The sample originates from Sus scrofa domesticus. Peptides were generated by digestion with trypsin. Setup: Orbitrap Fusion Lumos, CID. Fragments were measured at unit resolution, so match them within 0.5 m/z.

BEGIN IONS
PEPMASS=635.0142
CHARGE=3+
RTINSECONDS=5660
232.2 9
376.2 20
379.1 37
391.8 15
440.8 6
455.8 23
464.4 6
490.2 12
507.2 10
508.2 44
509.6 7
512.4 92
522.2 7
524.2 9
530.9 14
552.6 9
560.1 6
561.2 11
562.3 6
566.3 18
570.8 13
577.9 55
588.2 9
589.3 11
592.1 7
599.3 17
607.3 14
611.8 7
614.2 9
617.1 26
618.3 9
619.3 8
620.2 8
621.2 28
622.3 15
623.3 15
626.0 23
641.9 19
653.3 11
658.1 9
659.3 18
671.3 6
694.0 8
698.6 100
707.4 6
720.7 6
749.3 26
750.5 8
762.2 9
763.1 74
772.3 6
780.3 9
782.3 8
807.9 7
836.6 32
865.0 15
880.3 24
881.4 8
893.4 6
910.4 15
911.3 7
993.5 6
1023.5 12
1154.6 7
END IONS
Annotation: y3 (379.1); y4 (508.2); y5 (621.2); y6 (749.3); y7 (880.3); y7²⁺ (440.8); y8 (993.5); y9²⁺ (561.2); y10²⁺ (626.0); b4 (653.3); b5 (782.3); b5²⁺ (391.8); b6 (910.4); b6²⁺ (455.8); b7 (1023.5); b7²⁺ (512.4); b8 (1154.6); b8²⁺ (577.9); b9²⁺ (641.9); b10²⁺ (698.6); b11²⁺ (763.1); b12²⁺ (836.6); b13²⁺ (865.0); y4-H2O (490.2); b3-H2O (522.2); b6-NH3 (893.4); y5 iso1 (622.3); y6 iso1 (750.5); y7 iso1 (881.4); b6 iso1 (911.3)
Matches:
1. [TMT6plex]-VPNLEQLMQLEFGR	99%
Molecular formula: C82[13C]4H140N21[15N]O24S
Monoisotopic mass: 1902.0236 Da
Precursor mass error: -1.5 ppm
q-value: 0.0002
Observed mass: 1902.021 Da
Order not shown by the fragments: V1-L4